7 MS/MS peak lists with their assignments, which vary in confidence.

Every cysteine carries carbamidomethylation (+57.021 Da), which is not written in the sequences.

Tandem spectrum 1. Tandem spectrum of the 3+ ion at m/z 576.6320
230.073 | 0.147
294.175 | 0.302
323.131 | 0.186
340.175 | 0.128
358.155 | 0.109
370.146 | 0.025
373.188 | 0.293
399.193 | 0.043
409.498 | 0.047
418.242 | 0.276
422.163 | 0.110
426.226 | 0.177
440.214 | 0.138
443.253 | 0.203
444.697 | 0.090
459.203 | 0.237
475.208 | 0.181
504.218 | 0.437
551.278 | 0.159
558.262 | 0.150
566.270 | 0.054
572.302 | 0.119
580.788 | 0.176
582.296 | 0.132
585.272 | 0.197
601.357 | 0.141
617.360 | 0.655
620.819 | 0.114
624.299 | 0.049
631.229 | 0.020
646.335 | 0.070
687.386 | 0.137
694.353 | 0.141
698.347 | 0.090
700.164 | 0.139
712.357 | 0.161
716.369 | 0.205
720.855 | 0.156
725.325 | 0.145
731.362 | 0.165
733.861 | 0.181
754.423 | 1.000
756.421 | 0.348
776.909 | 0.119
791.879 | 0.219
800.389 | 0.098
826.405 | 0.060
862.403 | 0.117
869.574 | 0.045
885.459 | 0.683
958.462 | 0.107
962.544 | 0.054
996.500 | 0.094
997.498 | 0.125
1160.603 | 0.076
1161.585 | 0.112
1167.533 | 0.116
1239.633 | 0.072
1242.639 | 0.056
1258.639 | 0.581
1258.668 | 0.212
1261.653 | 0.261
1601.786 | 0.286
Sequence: KN[Deamidated]NIPFQMHTVELR [50%]; alternatively KNN[Deamidated]IPFQMHTVELR [35%]
The peaks do not settle the modification site.
Peak annotations (best match): 373.188: internal PFQ; 440.214: internal N[Deamidated]NIP; 551.278: b5-NH3; 580.788: y9++; 617.360: y5; 620.819: y10-NH3++; 698.347: b6-NH3; 720.855: b12++; 754.423: y6; 791.879: y13-NH3++; 800.389: y13++; 826.405: b7-NH3; 885.459: y7; 996.500: y8-NH3; 1160.603: y9; 1239.633: y10-H2O

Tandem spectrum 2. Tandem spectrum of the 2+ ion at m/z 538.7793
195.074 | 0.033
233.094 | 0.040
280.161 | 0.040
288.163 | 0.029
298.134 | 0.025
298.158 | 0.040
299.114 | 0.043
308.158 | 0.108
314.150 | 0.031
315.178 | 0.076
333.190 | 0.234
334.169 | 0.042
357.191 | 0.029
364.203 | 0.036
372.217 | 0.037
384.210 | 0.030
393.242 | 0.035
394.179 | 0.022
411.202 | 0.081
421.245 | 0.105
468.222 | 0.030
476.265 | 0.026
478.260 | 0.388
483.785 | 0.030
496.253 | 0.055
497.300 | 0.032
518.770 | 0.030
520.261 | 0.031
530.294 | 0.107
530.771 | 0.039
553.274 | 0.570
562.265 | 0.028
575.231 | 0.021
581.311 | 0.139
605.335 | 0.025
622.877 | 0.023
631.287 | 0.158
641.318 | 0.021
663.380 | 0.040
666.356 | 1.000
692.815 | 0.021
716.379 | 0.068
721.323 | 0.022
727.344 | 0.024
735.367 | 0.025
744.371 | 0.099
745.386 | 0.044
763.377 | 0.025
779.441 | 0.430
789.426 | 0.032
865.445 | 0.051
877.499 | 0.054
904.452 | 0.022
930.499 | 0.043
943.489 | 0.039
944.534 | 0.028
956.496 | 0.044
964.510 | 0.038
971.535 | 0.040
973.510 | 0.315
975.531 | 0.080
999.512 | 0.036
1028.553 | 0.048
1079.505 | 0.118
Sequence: MS[Dehydrated]PILGYWK [85%]
Peak annotations: 315.178: y2-H2O; 333.190: y2; 411.202: b4; 496.253: y3; 553.274: y4; 581.311: b6; 666.356: y5; 716.379: a7; 744.371: b7; 779.441: y6

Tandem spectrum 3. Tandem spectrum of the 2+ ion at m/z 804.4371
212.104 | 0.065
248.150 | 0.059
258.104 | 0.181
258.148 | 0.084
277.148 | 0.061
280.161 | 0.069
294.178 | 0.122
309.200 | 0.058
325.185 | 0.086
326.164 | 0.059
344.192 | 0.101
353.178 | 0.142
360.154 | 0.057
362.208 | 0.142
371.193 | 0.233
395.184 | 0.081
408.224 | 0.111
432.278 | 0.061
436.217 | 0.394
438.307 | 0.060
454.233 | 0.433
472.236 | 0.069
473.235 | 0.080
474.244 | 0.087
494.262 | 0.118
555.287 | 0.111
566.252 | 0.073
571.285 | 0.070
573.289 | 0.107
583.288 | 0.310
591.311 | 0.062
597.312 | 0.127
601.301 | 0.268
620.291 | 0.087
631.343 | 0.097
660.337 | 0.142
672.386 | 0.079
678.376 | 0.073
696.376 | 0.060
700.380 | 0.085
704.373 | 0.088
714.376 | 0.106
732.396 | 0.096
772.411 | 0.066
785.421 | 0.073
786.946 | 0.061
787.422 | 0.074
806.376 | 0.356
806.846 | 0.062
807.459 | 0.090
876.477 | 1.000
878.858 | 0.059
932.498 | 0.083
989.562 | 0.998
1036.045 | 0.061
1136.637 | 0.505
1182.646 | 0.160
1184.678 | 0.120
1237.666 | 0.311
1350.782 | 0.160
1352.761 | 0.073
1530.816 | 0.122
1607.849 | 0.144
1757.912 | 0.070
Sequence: EQLTFLAPLN[Deamidated]SVFK [85%]
Peak annotations: 258.104: b2; 277.148: y2-NH3; 294.178: y2; 353.178: b3-H2O; 362.208: internal LTF; 371.193: b3; 454.233: b4-H2O; 472.236: b4; 601.301: b5-H2O; 714.376: b6-H2O; 732.396: b6; 785.421: b7-H2O; 787.422: y7-H2O; 876.477: y8; 989.562: y9; 1136.637: y10; 1237.666: y11; 1350.782: y12; 1607.849: precursor

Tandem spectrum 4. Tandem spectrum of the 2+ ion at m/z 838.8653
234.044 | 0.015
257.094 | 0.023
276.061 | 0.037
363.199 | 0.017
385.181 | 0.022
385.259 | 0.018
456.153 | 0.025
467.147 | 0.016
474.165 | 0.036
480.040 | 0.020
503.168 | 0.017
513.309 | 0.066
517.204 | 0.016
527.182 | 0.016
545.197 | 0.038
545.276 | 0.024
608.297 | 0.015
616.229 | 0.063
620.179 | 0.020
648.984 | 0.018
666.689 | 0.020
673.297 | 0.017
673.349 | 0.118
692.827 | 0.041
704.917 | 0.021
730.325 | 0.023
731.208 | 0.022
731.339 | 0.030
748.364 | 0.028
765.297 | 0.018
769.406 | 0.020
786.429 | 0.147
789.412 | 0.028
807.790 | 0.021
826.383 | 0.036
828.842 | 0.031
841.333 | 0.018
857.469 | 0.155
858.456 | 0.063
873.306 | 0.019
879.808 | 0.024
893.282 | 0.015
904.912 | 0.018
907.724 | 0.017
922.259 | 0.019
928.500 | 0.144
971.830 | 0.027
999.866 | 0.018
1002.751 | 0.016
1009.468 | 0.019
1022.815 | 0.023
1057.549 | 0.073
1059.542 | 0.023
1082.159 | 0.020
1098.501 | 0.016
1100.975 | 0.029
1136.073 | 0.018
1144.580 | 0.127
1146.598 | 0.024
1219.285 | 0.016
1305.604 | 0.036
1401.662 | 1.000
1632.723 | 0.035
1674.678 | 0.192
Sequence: DCPCSEAALCQPIR [99%]
Peak annotations: 276.061: b2; 385.259: y3; 474.165: internal PCSE; 513.309: y4; 620.179: b5; 673.349: y5; 692.827: y12-NH3++; 731.208: b6-H2O; 769.406: y6-NH3; 786.429: y6; 857.469: y7; 928.500: y8; 1057.549: y9; 1144.580: y10; 1401.662: y12

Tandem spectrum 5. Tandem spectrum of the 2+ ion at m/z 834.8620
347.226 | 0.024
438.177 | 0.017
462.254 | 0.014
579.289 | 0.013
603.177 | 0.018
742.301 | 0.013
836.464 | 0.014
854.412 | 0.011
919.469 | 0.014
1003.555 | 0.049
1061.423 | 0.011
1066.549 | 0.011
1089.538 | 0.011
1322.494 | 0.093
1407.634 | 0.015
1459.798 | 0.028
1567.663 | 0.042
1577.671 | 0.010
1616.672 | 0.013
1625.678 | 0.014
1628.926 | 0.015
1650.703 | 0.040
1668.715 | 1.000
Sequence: TCGFDFSGALEDISK, carrying a sodium ion in place of a proton (+21.982 Da) at an undetermined site [40%]
Peak annotations: 347.226: y3; 462.254: y4; 603.177: b5; 919.469: y9; 1322.494: b12; 1407.634: y13; 1567.663: y14; 1668.715: precursor

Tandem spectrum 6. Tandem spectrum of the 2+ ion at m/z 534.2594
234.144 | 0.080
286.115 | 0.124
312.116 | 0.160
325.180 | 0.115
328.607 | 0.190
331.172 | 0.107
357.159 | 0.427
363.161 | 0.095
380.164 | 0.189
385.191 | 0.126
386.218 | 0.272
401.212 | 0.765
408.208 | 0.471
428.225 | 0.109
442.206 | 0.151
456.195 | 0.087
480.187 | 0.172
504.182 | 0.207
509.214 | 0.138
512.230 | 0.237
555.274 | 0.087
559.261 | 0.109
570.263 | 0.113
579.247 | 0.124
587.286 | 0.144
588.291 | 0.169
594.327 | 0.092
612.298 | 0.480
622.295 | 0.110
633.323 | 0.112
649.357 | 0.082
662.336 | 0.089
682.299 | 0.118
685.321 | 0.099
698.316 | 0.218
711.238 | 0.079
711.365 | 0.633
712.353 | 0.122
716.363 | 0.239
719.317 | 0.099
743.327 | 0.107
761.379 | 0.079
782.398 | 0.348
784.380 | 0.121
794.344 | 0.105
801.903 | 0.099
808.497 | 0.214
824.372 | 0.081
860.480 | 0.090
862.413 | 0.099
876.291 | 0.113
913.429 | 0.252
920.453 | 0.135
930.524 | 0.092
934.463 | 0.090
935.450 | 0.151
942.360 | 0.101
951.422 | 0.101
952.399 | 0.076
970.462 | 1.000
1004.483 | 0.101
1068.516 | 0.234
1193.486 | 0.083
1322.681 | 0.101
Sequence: PGMAVGFSSSK [99%]
Peak annotations: 234.144: y2; 357.159: b4; 408.208: y4; 555.274: y5; 612.298: y6; 711.365: y7; 782.398: y8; 970.462: y10

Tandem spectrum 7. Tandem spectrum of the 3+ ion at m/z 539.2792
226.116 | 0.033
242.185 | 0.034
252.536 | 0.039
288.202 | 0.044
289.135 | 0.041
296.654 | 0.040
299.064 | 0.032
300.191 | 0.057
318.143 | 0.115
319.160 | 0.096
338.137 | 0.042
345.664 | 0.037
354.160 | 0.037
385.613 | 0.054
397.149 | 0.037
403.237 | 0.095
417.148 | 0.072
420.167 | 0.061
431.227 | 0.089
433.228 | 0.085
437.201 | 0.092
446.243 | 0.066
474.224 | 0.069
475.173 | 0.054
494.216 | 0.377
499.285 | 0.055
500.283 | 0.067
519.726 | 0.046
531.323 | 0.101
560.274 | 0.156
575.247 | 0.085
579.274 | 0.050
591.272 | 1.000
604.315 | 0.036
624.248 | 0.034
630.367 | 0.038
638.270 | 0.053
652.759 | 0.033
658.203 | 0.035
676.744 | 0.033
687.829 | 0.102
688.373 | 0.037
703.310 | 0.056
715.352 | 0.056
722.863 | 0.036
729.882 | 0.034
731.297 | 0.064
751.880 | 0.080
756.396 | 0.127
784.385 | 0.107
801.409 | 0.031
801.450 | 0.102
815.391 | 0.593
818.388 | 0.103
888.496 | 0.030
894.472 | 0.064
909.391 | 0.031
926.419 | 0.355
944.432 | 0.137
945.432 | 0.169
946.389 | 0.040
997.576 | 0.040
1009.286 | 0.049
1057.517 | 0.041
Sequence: LKPGYLEQ[Ammonia-loss]LPGMMR [75%]
Peak annotations: 242.185: b2; 289.135: y2-NH3; 318.143: internal PGY; 420.167: y3-NH3; 431.227: internal PGYL; 437.201: y3; 446.243: internal KPGY; 494.216: y4; 560.274: internal PGYLE; 591.272: y5; 687.829: y12++; 751.880: y13++; 801.450: b7; 815.391: y7; 894.472: b8-H2O; 926.419: y8-H2O; 944.432: y8; 1057.517: y9

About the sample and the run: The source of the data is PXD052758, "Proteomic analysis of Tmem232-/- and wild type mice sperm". organism=Mus musculus. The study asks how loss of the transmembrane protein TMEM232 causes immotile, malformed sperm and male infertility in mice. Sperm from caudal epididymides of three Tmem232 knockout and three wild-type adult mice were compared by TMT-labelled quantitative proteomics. Digested with trypsin. Instrument: timsTOF Pro. The software merged each recognised isotope cluster into one peak at charge 1.